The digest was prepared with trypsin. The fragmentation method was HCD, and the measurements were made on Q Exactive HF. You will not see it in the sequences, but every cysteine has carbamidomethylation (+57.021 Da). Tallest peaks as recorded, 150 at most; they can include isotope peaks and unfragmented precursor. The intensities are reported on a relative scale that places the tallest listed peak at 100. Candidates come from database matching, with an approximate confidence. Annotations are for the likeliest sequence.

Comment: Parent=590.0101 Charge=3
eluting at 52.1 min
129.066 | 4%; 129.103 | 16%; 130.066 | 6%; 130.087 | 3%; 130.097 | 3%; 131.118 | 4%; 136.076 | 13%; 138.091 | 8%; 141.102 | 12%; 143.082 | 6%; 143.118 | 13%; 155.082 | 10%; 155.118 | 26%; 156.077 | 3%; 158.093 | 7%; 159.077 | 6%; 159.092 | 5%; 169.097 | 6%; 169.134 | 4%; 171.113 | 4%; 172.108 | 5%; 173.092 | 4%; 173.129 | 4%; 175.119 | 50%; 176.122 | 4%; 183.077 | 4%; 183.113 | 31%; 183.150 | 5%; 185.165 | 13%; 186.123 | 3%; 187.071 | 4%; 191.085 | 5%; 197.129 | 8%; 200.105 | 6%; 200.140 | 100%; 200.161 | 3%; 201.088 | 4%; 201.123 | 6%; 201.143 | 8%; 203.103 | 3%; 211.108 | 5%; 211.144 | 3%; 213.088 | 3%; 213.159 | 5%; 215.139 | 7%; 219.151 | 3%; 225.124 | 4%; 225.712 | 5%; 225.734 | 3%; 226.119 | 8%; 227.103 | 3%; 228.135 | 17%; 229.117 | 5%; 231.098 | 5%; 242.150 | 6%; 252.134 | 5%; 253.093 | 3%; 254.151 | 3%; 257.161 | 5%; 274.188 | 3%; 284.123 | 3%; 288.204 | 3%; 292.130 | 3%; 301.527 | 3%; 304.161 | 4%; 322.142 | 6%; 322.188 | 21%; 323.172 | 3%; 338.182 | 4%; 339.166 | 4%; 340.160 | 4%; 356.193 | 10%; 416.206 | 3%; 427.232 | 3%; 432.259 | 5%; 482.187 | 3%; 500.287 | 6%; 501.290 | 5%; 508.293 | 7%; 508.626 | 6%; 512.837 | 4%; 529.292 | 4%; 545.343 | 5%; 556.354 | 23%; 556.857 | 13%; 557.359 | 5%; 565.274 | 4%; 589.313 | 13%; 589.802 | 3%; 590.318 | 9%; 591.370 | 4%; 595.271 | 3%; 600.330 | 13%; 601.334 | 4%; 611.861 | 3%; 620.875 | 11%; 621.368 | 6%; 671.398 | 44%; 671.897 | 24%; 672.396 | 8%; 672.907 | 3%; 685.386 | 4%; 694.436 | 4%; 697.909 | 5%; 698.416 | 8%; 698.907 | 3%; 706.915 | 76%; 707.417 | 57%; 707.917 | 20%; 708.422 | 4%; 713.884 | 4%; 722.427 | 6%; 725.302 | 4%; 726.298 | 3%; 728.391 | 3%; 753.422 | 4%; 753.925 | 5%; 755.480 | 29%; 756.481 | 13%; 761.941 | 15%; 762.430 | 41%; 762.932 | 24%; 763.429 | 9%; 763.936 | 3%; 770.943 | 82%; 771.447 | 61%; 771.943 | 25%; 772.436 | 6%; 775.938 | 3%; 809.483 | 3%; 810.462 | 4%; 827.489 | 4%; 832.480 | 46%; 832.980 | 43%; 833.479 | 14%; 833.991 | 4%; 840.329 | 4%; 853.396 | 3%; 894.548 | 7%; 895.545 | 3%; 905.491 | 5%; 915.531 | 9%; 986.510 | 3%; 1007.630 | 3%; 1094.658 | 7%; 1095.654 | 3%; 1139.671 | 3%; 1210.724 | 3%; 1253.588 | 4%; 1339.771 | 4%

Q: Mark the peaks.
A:
a2: 200.140
y14²⁺: 770.943
y13²⁺: 706.915
y14²⁺ isotope: 771.447
y13²⁺ isotope: 707.417
y1: 175.119
y12²⁺: 671.398
y14-NH3²⁺: 762.430
internal SL-H2O: 183.113
y7: 755.480
y14²⁺ 2nd isotope: 771.943
y12²⁺ isotope: 671.897
y14-NH3²⁺ isotope: 762.932
y10²⁺: 556.354
y13²⁺ 2nd isotope: 707.917
b2: 228.135
y14-H2O²⁺: 761.941
internal AV-CO: 143.118
y10²⁺ isotope: 556.857
y7 isotope: 756.481
y11²⁺: 620.875
b3: 356.193
internal AT-H2O: 155.082
y14-NH3²⁺ 2nd isotope: 763.429
y13-H2O²⁺ isotope: 698.416
y12²⁺ 2nd isotope: 672.396
y1-NH3: 158.093
y8-NH3: 894.548
internal SA: 159.077
internal SL: 201.123
internal QA: 200.105
internal LQ: 242.150
b2-NH3: 211.108
y10²⁺ 2nd isotope: 557.359
internal PL-CO: 183.150
internal QA-CO: 172.108
y2-NH3: 257.161
y13-H2O²⁺: 697.909
y4: 432.259
y5: 545.343
internal TE: 231.098
internal SL-CO: 173.129
b3-H2O: 338.182
b3-NH3: 339.166
internal AV: 171.113
y13²⁺ 3rd isotope: 708.422
y15²⁺: 827.489
y1 isotope: 176.122
y9²⁺: 512.837
internal AT: 173.092
y14-NH3²⁺ 3rd isotope: 763.936
y9-NH3: 1007.630
internal PL: 211.144
internal TE-H2O: 213.088
internal TE-CO: 203.103
b4: 427.232
y2: 274.188
y8-NH3 isotope: 895.545

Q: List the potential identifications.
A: NLQATESLRPLLSAVR (prob. 99%)

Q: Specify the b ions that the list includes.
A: b2, b3 and b4.

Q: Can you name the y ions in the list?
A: y1, y2, y4, y5, y7, y9, y10, y11, y12, y13, y14 and y15.

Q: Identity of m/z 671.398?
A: Peak m/z 671.398 -> y12²⁺: the last 12 residues (TESLRPLLSAVR), charge 2+.

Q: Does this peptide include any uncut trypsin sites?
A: None were missed.